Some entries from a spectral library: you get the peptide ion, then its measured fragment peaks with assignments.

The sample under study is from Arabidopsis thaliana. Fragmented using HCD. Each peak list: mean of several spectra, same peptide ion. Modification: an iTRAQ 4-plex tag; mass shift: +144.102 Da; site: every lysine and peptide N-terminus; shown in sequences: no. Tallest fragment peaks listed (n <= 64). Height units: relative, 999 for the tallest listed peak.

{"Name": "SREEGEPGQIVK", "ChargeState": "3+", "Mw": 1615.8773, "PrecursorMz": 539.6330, "moz": [101.071, 101.088, 102.055, 110.071, 127.087, 145.109, 155.081, 163.119, 172.108, 175.119, 185.164, 186.087, 194.626, 196.145, 197.128, 227.104, 228.183, 245.149, 246.193, 259.147, 283.141, 291.216, 301.199, 307.212, 309.671, 323.668, 346.221, 348.238, 352.179, 378.247, 387.220, 388.255, 390.284, 401.215, 402.703, 405.260, 416.700, 442.219, 459.305, 465.226, 493.737, 500.260, 502.255, 502.312, 503.367, 517.283, 557.765, 614.400, 618.335, 629.302, 646.327, 660.298, 671.423, 686.321, 688.449, 703.351, 785.345, 801.418, 804.396, 806.466, 815.365, 832.393, 934.561, 986.465], "ab": [77, 31, 37, 144, 33, 261, 69, 64, 100, 47, 28, 49, 29, 31, 48, 34, 78, 58, 54, 33, 170, 999, 97, 42, 70, 115, 62, 31, 128, 149, 37, 44, 708, 36, 263, 28, 230, 41, 48, 160, 51, 52, 86, 123, 179, 28, 43, 90, 35, 32, 73, 34, 55, 48, 88, 105, 29, 36, 174, 51, 42, 262, 72, 68], "label": ["imm Q", "", "imm E", "", "int PG-CO", "tag ion", "int PG", "", "", "", "", "int GQ", "b(2)++", "", "", "int EP", "", "", "", "b(3)++", "int PGQ", "y(1)+", "", "", "", "b(4)++", "", "", "b(5)++", "", "", "", "y(2)+", "", "", "", "b(6)++", "", "", "b(7)++", "b(8)++", "b(3)-NH3+", "", "", "y(3)+", "b(3)+", "b(9)++", "y(4)-NH3+", "a(4)+", "b(4)-NH3+", "b(4)+", "", "y(5)-NH3+", "b(5)-NH3+", "y(5)+", "b(5)+", "", "", "a(6)+", "", "b(6)-NH3+", "b(6)+", "", "b(8)+"]}
Conf.: 99%

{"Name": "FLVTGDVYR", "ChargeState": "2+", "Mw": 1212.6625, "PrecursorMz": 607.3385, "moz": [101.087, 110.071, 130.097, 136.076, 145.109, 157.108, 158.092, 159.077, 173.129, 175.119, 185.165, 187.106, 194.108, 201.124, 205.097, 206.093, 213.160, 233.165, 235.144, 261.160, 263.139, 264.183, 272.122, 274.104, 278.150, 291.215, 292.178, 303.145, 321.157, 338.183, 345.176, 355.163, 373.172, 377.266, 392.262, 402.214, 405.263, 406.273, 420.225, 427.222, 437.251, 444.576, 447.234, 468.250, 476.338, 486.255, 491.222, 504.329, 535.253, 552.271, 587.373, 588.908, 609.302, 633.310, 693.320, 710.347, 725.573, 777.427, 778.442, 809.421, 922.500, 1051.550, 1069.565, 1106.835], "ab": [65, 30, 41, 543, 999, 36, 242, 35, 36, 844, 78, 28, 29, 85, 39, 208, 38, 110, 143, 100, 53, 190, 49, 312, 46, 118, 586, 40, 356, 71, 95, 57, 200, 50, 31, 37, 299, 28, 62, 31, 791, 91, 33, 32, 64, 35, 53, 128, 37, 34, 51, 27, 96, 30, 39, 266, 25, 123, 32, 167, 216, 34, 294, 29], "label": ["", "", "", "imm Y", "tag ion", "y(1)-H2O+", "y(1)-NH3+", "int TG", "int VT-CO", "y(1)+", "int LV-CO", "", "", "int VT", "", "", "int LV", "", "int VY-CO", "", "int VY", "a(1)+", "int GDV", "int TGD", "", "", "b(1)+", "", "y(2)-NH3+", "y(2)+", "", "", "int VTGD", "a(2)+", "", "", "b(2)+", "b(2)+ isotope", "y(3)-NH3+", "", "y(3)+", "", "", "", "a(3)+", "", "", "b(3)+", "y(4)-NH3+", "", "b(4)-H2O+", "", "y(5)+", "", "y(6)-NH3+", "y(6)+", "", "b(6)+", "b(6)+ isotope", "y(7)+", "y(8)+", "", "", ""]}
Conf.: 99%

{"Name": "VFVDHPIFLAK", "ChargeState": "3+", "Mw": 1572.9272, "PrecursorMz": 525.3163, "moz": [110.070, 136.074, 145.107, 158.090, 163.116, 175.116, 183.146, 195.156, 197.125, 211.141, 216.180, 219.146, 225.095, 228.179, 229.115, 233.161, 235.116, 236.064, 236.656, 244.174, 246.190, 250.654, 253.089, 261.156, 291.211, 293.198, 301.194, 301.693, 309.708, 314.701, 323.214, 323.705, 337.210, 345.226, 348.697, 350.219, 352.156, 357.701, 358.205, 359.224, 362.246, 371.698, 391.241, 401.767, 404.293, 415.764, 433.763, 444.587, 462.312, 462.767, 475.329, 490.307, 500.302, 517.378, 605.332, 622.395, 628.401, 646.414, 714.395, 717.438, 724.378, 735.472, 742.391, 830.524], "ab": [847, 39, 457, 41, 32, 131, 759, 34, 59, 257, 97, 31, 55, 79, 47, 121, 41, 34, 50, 197, 65, 37, 49, 64, 999, 59, 48, 65, 109, 168, 79, 158, 110, 118, 32, 59, 35, 45, 74, 278, 727, 206, 180, 53, 200, 105, 40, 163, 81, 49, 273, 161, 36, 75, 851, 386, 48, 77, 66, 57, 37, 54, 95, 32], "label": ["imm H", "", "tag ion", "", "", "", "int PI-CO", "", "", "int PI", "a(1)+", "", "int DH-CO", "", "", "int IF-CO", "int HP", "", "", "b(1)+", "", "", "int DH", "int IF", "y(1)+", "", "", "", "", "", "", "", "", "", "", "", "int VDH", "", "int PIF", "", "y(2)+", "b(5)++", "b(2)+", "", "", "", "", "", "a(3)+", "", "y(3)+", "b(3)+", "", "", "b(4)+", "y(4)+", "", "", "a(5)+", "", "b(5)-H2O+", "y(5)+", "b(5)+", ""]}
Conf.: 99%

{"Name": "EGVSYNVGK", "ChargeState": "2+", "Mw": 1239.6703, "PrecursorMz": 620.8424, "moz": [101.087, 136.076, 145.109, 158.093, 175.119, 186.124, 223.108, 228.183, 246.157, 246.192, 274.152, 278.114, 291.215, 331.173, 348.237, 365.146, 402.247, 430.242, 444.268, 445.763, 447.304, 499.263, 517.271, 544.322, 561.349, 662.327, 680.339, 724.415, 794.371, 811.445, 967.526, 1096.591], "ab": [53, 132, 569, 38, 43, 38, 111, 105, 304, 44, 271, 48, 533, 358, 999, 40, 594, 367, 451, 477, 295, 218, 93, 57, 181, 63, 37, 91, 152, 145, 45, 46], "label": ["", "imm Y", "tag ion", "", "", "", "", "", "a(1)+", "", "b(1)+", "int YN", "y(1)+", "b(2)+", "y(2)+", "int SYN", "a(3)+", "b(3)+", "", "", "y(3)+", "b(4)-H2O+", "b(4)+", "y(4)-NH3+", "y(4)+", "b(5)-H2O+", "b(5)+", "y(5)+", "", "y(6)+", "y(8)+", ""]}
Conf.: 99%

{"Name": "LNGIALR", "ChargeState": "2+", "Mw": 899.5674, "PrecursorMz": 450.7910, "moz": [101.088, 130.098, 143.118, 144.077, 145.109, 156.113, 157.109, 157.134, 158.093, 171.113, 172.072, 175.119, 185.129, 228.135, 228.172, 230.199, 240.135, 242.150, 257.162, 257.677, 258.194, 267.145, 268.130, 271.177, 285.156, 288.204, 311.171, 335.208, 338.184, 339.167, 342.215, 352.235, 353.218, 356.194, 359.241, 370.245, 372.237, 424.255, 429.258, 441.282, 469.276, 472.325, 514.348, 529.347, 542.343, 613.380, 626.362, 643.390, 654.359, 738.463, 739.448, 756.474, 768.448], "ab": [57, 50, 52, 35, 602, 139, 52, 168, 333, 42, 132, 999, 118, 107, 30, 111, 46, 107, 38, 31, 105, 46, 84, 202, 507, 63, 28, 29, 30, 112, 203, 69, 91, 181, 95, 41, 54, 65, 527, 33, 29, 42, 210, 194, 252, 153, 150, 524, 29, 26, 68, 777, 28], "label": ["", "", "int GI-CO", "int NG-CO", "tag ion", "", "y(1)-H2O+", "int IA-CO", "y(1)-NH3+", "int GI", "int NG", "y(1)+", "int IA", "", "", "a(1)+", "", "int GIA", "", "", "b(1)+", "", "", "y(2)-NH3+", "int NGI", "y(2)+", "", "", "", "", "y(3)-NH3+", "", "", "int NGIA", "y(3)+", "", "b(2)+", "", "b(3)+", "", "", "y(4)+", "a(4)+", "y(5)+", "b(4)+", "b(5)+", "y(6)-NH3+", "y(6)+", "", "", "", "", ""]}
Conf.: 99%